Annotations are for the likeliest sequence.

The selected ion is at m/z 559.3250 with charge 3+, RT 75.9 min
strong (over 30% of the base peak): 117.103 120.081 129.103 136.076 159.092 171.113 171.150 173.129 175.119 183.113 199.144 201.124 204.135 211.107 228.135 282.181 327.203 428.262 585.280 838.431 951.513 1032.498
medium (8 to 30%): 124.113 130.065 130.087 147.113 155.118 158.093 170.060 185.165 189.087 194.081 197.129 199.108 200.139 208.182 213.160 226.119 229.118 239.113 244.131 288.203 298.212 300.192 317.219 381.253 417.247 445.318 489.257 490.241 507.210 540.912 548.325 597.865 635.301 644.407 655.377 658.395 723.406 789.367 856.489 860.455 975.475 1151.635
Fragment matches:
147.113 y1
204.135 y2
317.219 y3
445.318 y4
723.406 y6
838.431 y7
951.513 y8
1151.635 y10
228.135 b2
327.203 b3
129.103 y1-H2O
130.087 y1-NH3
300.192 y3-NH3
211.107 b2-NH3
200.139 a2
298.212 internal VVV
507.210 internal LDYD
136.076 Y immonium
Suggested sequence: VQVVVTVLDYDKIGK (prob. 65%) or VQVVVTVLDYDKLGK (prob. 30%)

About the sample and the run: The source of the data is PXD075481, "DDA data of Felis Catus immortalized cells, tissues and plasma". Organism: Felis catus. Sample details: material: brain tissue; health: healthy. Proteins were cut into peptides with trypsin. Instrument: Q Exactive HF, HCD.